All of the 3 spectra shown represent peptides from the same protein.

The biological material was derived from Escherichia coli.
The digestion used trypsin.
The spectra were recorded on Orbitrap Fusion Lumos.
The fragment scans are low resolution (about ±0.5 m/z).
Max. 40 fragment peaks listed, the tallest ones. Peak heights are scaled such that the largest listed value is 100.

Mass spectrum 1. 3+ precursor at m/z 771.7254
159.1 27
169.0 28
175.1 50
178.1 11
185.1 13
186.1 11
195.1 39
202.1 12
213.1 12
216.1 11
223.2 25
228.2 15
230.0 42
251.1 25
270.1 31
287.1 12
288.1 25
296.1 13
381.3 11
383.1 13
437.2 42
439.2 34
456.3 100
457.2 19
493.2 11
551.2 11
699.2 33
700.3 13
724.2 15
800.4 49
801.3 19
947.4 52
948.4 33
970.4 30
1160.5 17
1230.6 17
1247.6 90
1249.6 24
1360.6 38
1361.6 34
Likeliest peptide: TQGETLWHISNVFTNEPALR (99%)
Peak identities:
| m/z | ion |
|---|---|
| 175.1 | y1 |
| 288.1 | y2 |
| 456.3 | y4 |
| 699.2 | y6 |
| 800.4 | y7 |
| 947.4 | y8 |
| 1160.5 | y10 |
| 1247.6 | y11 |
| 1360.6 | y12 |
| 230.0 | b2 |
| 287.1 | b3 |
| 270.1 | y2-H2O |
| 439.2 | y4-NH3 |
| 1249.6 | b11-H2O |
| 202.1 | a2 |
| 159.1 | imm. W |
| 457.2 | y4 isotope |
| 700.3 | y6 isotope |
| 801.3 | y7 isotope |
| 948.4 | y8 isotope |
| 1361.6 | y12 isotope |

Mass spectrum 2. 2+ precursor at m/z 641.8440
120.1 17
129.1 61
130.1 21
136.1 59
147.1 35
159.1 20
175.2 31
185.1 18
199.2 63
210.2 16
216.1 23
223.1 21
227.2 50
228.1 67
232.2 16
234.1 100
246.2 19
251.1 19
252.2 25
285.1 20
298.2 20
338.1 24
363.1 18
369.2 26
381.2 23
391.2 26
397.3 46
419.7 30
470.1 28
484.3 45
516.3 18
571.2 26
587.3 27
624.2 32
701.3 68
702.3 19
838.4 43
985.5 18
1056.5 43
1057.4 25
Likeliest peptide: IIAFHNAFHGR (99%)
Peak identities:
| m/z | ion |
|---|---|
| 175.2 | y1 |
| 232.2 | y2 |
| 369.2 | y3 |
| 516.3 | y4 |
| 587.3 | y5 |
| 701.3 | y6 |
| 838.4 | y7 |
| 419.7 | y7 2+ |
| 985.5 | y8 |
| 1056.5 | y9 |
| 227.2 | b2 |
| 298.2 | b3 |
| 199.2 | a2 |
| 120.1 | imm. F |
| 702.3 | y6 isotope |
| 1057.4 | y9 isotope |

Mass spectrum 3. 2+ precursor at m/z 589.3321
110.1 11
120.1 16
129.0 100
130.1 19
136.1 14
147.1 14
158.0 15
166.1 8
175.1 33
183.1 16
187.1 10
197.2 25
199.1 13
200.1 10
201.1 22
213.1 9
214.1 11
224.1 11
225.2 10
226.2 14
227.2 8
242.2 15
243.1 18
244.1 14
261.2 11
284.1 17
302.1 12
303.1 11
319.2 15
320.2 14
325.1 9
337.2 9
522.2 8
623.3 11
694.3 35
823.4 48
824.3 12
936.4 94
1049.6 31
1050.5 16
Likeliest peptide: KLIEATFAER (99%)
Peak identities:
| m/z | ion |
|---|---|
| 175.1 | y1 |
| 522.2 | y4 |
| 623.3 | y5 |
| 694.3 | y6 |
| 823.4 | y7 |
| 936.4 | y8 |
| 1049.6 | y9 |
| 242.2 | b2 |
| 158.0 | y1-NH3 |
| 224.1 | b2-H2O |
| 337.2 | b3-H2O |
| 214.1 | a2 |
| 120.1 | imm. F |
| 824.3 | y7 isotope |
| 1050.5 | y9 isotope |

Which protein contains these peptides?
Acetylornithine/succinyldiaminopimelate aminotransferase (argD, Q8X4S6).

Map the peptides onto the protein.
TQGETLWHISNVFTNEPALR (69-88), KLIEATFAER (92-101), IIAFHNAFHGR (134-144).

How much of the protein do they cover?
A total of 41 of 406 residues (10%).